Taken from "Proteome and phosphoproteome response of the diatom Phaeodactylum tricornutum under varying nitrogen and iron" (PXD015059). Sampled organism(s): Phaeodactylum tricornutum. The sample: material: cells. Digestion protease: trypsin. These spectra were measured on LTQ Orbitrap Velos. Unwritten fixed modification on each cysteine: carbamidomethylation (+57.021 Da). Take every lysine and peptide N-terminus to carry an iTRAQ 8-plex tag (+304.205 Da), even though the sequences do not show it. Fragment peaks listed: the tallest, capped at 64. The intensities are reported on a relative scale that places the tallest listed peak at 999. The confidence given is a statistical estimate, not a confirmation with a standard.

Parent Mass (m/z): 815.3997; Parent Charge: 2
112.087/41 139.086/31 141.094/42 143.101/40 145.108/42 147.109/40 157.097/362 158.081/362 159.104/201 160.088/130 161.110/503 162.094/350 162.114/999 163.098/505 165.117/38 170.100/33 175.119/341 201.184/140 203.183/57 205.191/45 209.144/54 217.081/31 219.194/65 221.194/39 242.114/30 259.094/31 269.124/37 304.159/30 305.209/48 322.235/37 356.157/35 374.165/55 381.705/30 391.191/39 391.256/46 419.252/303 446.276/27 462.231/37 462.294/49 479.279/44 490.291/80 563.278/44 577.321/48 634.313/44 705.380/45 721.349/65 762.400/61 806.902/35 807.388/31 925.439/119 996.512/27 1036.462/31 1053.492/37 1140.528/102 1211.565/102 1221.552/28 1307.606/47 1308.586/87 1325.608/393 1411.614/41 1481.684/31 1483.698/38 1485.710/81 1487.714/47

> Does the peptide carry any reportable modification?
Nope.

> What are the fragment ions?
y1 +R 175.119; y2 +E 304.159; y3 +S 391.191; y4 +A 462.231; y5 +T 563.278; y6 +A 634.313; y7 +S 721.349; y9 +GF 925.439; y10 +Q 1053.492; y11 +S 1140.528; y12 +A 1211.565; b1 +N 419.252; b2 +A 490.291; b3 +S 577.321; b4 +Q 705.380; b5 +G 762.400; b7 +FS 996.512; y3-NH3 374.165; y10-NH3 1036.462; a1 391.256; a2 462.294; p-NH3++ 806.902; immonium R-NH3 112.087; cleaved tag 305.209

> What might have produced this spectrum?
NASQGFSATASER
Conf.: very likely

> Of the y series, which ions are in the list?
y1, y2, y3, y4, y5, y6, y7, y9, y10, y11 and y12.

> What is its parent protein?
Nuclear pore complex protein Nup155 (PHATRDRAFT_35311, B7FY57), residues 807 to 819.